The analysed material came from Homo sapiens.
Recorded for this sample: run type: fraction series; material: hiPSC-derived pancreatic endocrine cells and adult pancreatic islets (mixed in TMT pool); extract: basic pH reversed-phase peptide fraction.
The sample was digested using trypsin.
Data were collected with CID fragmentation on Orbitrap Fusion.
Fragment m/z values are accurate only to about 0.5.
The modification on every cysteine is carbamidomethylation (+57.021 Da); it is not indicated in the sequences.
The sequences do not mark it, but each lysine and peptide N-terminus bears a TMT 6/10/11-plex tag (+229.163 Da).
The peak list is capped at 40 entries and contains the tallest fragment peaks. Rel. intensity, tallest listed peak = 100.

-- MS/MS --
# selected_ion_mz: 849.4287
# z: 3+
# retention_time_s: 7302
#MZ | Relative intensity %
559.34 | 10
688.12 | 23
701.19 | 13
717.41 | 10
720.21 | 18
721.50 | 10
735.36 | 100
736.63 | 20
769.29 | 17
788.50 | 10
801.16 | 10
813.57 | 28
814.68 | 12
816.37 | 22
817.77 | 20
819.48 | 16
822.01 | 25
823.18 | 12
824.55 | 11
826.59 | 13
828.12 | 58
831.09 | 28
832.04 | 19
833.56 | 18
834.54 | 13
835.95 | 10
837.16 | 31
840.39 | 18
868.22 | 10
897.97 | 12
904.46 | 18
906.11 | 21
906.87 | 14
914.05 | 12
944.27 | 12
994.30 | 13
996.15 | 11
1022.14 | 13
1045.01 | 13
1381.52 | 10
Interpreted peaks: {"559.34": "y4", "688.12": "y5 or b10 2+", "735.36": "b5", "816.37": "y6", "944.27": "y7", "994.30": "b15 2+"}
Putative peptide: FSATVPPCWVEVQQEQQQR, fairly high
Modifications: only the fixed ones; Calculated monoisotopic mass: 2545.2586 Da; Bonds covered: 4 of 18; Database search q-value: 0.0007; Organism: Homo sapiens; Residues whose order the peaks leave open: F1-V5, P6-V12, Q14-E15, Q16-R19